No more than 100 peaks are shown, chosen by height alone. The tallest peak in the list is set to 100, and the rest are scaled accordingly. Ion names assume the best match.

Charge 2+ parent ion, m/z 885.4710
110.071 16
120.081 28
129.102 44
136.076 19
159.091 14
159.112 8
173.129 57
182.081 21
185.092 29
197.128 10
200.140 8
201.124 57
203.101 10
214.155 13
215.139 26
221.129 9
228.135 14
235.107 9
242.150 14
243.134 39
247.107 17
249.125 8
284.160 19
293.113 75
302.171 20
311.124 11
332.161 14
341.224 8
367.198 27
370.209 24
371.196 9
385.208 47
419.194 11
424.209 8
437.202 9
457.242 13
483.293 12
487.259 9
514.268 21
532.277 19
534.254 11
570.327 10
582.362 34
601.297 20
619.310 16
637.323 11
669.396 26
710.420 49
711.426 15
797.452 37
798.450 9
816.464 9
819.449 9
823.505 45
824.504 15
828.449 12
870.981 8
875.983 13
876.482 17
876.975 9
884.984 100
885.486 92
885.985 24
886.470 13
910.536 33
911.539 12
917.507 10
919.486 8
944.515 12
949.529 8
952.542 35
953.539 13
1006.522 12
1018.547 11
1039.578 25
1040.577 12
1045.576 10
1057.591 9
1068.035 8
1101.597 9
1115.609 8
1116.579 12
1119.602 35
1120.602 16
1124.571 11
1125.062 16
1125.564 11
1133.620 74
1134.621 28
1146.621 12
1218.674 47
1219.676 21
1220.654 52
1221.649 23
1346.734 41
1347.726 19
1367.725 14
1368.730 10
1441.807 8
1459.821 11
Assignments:
182.081	y(1) +Y
311.124	y(2) +E
424.209	y(3) +I
949.529	y(8)
1133.620	y(10) +PS
1220.654	y(11) +S
1367.725	y(12) +F
201.124	b(2) +SL
302.171	b(3) +T
637.323	b(6) +TFS
1006.522	b(10)
1119.602	b(11) +L
1218.674	b(12) +V
1346.734	b(13) +Q
1459.821	b(14) +I
293.113	y(2)-H2O
534.254	y(4)-H2O
1018.547	y(9)-H2O
1115.609	y(10)-H2O
284.160	b(3)-H2O
385.208	b(4)-H2O
532.277	b(5)-H2O
619.310	b(6)-H2O
1101.597	b(11)-H2O
1441.807	b(14)-H2O
173.129	a(2)
185.092	internal SP
197.128	internal LT-H2O
200.140	internal VQ-CO
203.101	internal TT
214.155	internal QI-CO
215.139	internal LT
221.129	internal TF-CO
228.135	internal VQ
235.107	internal FS
242.150	internal QI
243.134	internal IE
249.125	internal TF
332.161	internal FSP
370.209	internal PSGK
371.196	internal QIE
419.194	internal FSPS
437.202	internal TTFS
483.293	internal PSGKL
582.362	internal PSGKLV
120.081	Imm-F
136.076	Imm-Y
1120.602	b(11) M+1
1134.621	y(10) M+1
1219.676	b(12) M+1
1221.649	y(11) M+1
1347.726	b(13) M+1
1368.730	y(12) M+1
Putative peptide: SLTTFSPSGKLVQIEY
Certainty: 99%
Mods: none; Formula: C81H128N18O26; Monoisotopic mass: 1768.9247 Da; Mass error: +1.5 ppm; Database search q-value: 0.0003; Protein: Proteasome subunit alpha type-2 (PSMA2, P25787); Residues: 9-24; Neutral mass: 1768.927 Da; Stretches of unproven order: S1-L2, P7-S8, G9-K10

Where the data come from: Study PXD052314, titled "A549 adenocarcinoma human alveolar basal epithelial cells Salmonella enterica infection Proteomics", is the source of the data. Species listed for the study: Escherichia coli and Homo sapiens. Experimental condition: strain: A549; material: cells. Sample preparation did not include digestion with a protease. Spectra were acquired by HCD fragmentation; the instrument was Orbitrap Exploris 480.